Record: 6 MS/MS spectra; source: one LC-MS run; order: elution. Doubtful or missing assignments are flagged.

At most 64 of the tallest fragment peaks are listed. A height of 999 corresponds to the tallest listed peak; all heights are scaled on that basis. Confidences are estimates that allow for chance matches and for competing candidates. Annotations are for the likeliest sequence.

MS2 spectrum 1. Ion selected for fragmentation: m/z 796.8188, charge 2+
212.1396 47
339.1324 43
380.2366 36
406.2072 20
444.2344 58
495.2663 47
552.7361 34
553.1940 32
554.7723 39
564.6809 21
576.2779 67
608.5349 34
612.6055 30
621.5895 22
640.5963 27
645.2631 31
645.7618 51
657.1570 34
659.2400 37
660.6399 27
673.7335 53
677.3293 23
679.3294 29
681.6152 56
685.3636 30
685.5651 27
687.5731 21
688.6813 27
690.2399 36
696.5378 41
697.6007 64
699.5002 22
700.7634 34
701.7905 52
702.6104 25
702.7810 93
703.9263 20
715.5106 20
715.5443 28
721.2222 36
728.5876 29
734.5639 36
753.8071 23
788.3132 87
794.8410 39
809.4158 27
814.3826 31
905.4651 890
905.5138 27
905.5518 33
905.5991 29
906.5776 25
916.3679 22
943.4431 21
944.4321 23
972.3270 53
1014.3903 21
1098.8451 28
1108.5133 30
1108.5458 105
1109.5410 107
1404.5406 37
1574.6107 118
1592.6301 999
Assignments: {"y5": 576.2779, "y6": 677.3293, "y7": 814.3826, "y8": 943.4431, "y11++": 645.2631, "y12": 1404.5406, "y12++": 702.7810, "prec-NH3++": 788.3132, "prec": 1592.6301}
First choice: STDGEC[+57.0215]EHTC[+57.0215]PATK (90%)
Backbone bonds with an ion: 6 of 13
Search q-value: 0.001

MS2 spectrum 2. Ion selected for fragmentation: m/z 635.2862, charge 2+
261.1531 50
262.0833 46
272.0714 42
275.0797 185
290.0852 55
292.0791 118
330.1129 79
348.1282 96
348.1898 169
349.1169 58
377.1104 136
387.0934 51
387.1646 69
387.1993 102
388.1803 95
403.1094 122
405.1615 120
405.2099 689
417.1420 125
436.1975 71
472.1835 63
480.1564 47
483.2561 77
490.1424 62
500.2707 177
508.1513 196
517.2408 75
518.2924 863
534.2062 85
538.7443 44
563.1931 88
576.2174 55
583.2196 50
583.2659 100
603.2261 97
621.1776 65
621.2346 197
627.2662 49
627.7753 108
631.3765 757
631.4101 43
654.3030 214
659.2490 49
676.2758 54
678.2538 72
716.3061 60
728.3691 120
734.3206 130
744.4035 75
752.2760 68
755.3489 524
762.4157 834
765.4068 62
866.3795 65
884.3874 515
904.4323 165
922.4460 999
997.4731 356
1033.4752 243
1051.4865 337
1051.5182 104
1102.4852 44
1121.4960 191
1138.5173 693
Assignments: {"y2": 261.1531, "y3": 348.1898, "y4": 405.2099, "y5": 518.2924, "y6": 631.3765, "y7": 762.4157, "y8": 922.4460, "y9": 1051.4865, "y10": 1138.5173, "b4": 508.1513, "b6": 752.2760, "y4-H2O": 387.1993, "y4-NH3": 388.1803, "y7-H2O": 744.4035, "y8-H2O": 904.4323, "y9-H2O": 1033.4752, "y9-H2O++": 517.2408, "y10-NH3": 1121.4960, "b3-H2O": 330.1129, "b4-H2O": 490.1424, "b5-H2O": 621.1776, "a4": 480.1564, "internal-C[+57.0215]M": 292.0791, "internal-SEC[+57.0215]": 377.1104, "internal-C[+57.0215]ML": 405.1615, "internal-EC[+57.0215]ML": 534.2062}
First choice: MSEC[+57.0215]MLLGSNK (99%)
Backbone bonds with an ion: 9 of 10
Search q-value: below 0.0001
Another precursor seems to contribute: C[+57.0215]NIETAFTC[+57.0215]R [z=2] - b2 275.0797, y3 436.1975, y4 583.2659, y5 654.3030, y6 755.3489, y7 884.3874, y8 997.4731

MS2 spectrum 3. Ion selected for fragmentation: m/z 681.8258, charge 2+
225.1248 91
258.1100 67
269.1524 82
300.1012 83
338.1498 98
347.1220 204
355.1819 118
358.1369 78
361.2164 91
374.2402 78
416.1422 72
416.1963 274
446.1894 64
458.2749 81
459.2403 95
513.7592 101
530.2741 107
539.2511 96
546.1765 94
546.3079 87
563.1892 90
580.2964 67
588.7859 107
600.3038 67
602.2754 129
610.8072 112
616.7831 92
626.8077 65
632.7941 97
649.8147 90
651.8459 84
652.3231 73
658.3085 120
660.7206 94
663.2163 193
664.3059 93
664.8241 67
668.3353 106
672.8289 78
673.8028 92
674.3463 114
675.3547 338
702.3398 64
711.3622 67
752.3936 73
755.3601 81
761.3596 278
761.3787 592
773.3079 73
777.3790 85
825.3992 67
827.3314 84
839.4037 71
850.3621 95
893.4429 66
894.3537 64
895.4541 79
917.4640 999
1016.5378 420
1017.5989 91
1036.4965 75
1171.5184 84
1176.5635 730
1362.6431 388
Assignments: -
First choice: not identified

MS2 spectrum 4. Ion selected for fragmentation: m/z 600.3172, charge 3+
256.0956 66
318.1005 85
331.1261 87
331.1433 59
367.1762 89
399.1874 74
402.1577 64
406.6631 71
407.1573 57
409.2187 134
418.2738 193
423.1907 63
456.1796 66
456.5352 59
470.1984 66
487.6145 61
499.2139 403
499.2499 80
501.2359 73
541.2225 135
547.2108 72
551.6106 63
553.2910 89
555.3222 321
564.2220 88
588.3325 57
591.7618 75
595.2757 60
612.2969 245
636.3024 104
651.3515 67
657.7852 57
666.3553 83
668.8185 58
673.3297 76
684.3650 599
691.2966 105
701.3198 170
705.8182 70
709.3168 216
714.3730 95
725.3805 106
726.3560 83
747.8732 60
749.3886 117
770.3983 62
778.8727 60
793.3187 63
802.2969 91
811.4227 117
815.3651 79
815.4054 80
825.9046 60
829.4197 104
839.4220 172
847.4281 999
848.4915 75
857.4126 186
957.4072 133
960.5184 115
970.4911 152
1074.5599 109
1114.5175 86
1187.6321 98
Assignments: {"y5": 555.3222, "y6": 684.3650, "y7": 847.4281, "y8": 960.5184, "y9": 1074.5599, "y10": 1187.6321, "b6": 612.2969, "b7": 725.3805, "b8": 839.4220, "y6-H2O": 666.3553, "y7-H2O": 829.4197, "b6-NH3": 595.2757, "a8": 811.4227, "internal-TND": 331.1261, "internal-ATND": 402.1577, "internal-HTGL": 409.2187, "internal-PATND": 499.2139}
First choice: IPATNDLNLYEHTGLK (90%)
Backbone bonds with an ion: 6 of 15
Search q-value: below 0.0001
From protein: Apolipoprotein Bb, tandem duplicate 1 (APOB, A0A674EHA9)
Location: 2982-2997

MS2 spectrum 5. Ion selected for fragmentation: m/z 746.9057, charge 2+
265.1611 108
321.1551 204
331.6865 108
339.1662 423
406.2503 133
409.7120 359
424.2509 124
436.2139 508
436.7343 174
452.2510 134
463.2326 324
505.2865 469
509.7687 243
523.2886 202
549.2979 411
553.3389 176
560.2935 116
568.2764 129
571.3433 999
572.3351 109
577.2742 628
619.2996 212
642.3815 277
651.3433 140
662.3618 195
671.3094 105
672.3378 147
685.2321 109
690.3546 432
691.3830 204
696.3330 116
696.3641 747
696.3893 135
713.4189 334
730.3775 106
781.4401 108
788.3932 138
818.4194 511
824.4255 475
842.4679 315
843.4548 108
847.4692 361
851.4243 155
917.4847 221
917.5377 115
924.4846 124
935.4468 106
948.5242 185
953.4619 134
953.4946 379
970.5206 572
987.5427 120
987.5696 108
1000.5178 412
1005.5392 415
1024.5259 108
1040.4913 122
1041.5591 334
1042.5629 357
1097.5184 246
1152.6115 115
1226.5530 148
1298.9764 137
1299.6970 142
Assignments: {"y7": 842.4679, "b5": 523.2886, "b9": 970.5206, "y7-H2O": 824.4255, "b5-H2O": 505.2865, "b9-NH3": 953.4946}
First choice: HASKVQTFAGYRK (30%) / something unlisted (70%)

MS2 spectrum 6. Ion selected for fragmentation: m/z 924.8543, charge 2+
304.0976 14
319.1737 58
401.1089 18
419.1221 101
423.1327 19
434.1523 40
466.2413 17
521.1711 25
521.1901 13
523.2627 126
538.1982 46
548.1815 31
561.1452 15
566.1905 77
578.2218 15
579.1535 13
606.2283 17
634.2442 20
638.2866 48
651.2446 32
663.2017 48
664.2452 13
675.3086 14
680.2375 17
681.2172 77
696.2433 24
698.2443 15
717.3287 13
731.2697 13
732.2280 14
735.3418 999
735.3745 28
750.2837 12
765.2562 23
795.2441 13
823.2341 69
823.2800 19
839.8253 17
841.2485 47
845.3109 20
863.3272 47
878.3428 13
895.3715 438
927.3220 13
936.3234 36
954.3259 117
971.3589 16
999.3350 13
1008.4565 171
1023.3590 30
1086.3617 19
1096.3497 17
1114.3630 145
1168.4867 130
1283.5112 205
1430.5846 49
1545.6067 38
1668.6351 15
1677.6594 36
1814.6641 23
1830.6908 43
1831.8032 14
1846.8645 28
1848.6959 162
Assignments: {"y3": 319.1737, "y4": 466.2413, "y5": 523.2627, "y6": 638.2866, "y7": 735.3418, "y8": 895.3715, "y9": 1008.4565, "y10": 1168.4867, "y11": 1283.5112, "y12": 1430.5846, "y13": 1545.6067, "b3": 304.0976, "b4": 419.1221, "b5": 566.1905, "b6": 681.2172, "b7": 841.2485, "b8": 954.3259, "b9": 1114.3630, "y7-H2O": 717.3287, "y8-NH3": 878.3428, "b4-H2O": 401.1089, "b5-H2O": 548.1815, "b6-H2O": 663.2017, "b7-H2O": 823.2341, "b8-H2O": 936.3234, "b9-H2O": 1096.3497, "a5": 538.1982, "a9": 1086.3617, "prec": 1848.6959, "internal-FDC[+57.0215]": 423.1327, "internal-C[+57.0215]LC[+57.0215]": 434.1523}
First choice: DGMDFDC[+57.0215]LC[+57.0215]PDGFSGR (99%)
Backbone bonds with an ion: 11 of 15
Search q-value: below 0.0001

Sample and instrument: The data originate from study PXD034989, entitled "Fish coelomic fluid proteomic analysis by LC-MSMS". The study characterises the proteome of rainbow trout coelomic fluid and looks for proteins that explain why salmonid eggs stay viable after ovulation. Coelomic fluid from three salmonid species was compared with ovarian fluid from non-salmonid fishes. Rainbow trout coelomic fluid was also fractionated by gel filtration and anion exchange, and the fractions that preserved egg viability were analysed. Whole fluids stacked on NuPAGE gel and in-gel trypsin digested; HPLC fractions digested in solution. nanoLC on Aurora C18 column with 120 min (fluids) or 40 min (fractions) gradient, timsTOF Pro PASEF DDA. Protease for the digest: trypsin. Recorded on timsTOF Pro.